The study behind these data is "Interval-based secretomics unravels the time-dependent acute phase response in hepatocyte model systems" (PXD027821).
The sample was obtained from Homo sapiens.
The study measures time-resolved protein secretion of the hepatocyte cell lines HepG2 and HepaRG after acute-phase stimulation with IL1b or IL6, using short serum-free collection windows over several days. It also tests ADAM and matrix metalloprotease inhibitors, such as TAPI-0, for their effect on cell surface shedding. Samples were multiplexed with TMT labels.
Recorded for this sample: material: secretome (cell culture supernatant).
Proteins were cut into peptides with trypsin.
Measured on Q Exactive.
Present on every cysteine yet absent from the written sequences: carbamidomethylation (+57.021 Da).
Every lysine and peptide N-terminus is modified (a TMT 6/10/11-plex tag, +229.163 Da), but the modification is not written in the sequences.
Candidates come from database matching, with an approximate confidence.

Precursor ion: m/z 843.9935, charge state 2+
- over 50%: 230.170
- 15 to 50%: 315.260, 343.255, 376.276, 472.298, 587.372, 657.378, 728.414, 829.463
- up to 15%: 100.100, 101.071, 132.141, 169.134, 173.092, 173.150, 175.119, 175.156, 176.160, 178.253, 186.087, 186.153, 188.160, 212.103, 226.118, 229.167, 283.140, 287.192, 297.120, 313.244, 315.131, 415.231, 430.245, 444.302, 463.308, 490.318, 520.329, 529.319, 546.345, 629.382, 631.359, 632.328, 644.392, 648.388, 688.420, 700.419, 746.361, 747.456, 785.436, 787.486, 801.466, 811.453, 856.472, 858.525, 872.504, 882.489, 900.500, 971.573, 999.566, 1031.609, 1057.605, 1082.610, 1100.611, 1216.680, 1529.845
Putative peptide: LEGQATAVTPNK
Confidence: 0.99
Runners-up: none in contention
Molecular formula: C68[13C]8H129N17[15N]2O23 | Intensity explained: 80% | Bond coverage: 11 of 11 | Taxon: Homo sapiens | Measured neutral mass: 1685.972 Da
Assigned peaks: 101.071 (immonium Q) | 173.092 (int. AT) | 186.087 (int. GQ) | 212.103 (int. PN) | 230.170 (tag ion) | 297.120 (int. EGQ-H2O) | 315.131 (int. EGQ) | 315.260 (a1) | 343.255 (b1) | 376.276 (y1) | 444.302 (a2) | 472.298 (b2) | 490.318 (y2) | 529.319 (b3) | 587.372 (y3) | 629.382 (a4) | 657.378 (b4) | 688.420 (y4) | 700.419 (a5) | 728.414 (b5) | 787.486 (y5) | 801.466 (a6) | 811.453 (b6-H2O) | 829.463 (b6) | 858.525 (y6) | 872.504 (a7) | 882.489 (b7-H2O) | 900.500 (b7) | 971.573 (a8) | 999.566 (b8) | 1082.610 (b9-H2O) | 1100.611 (b9)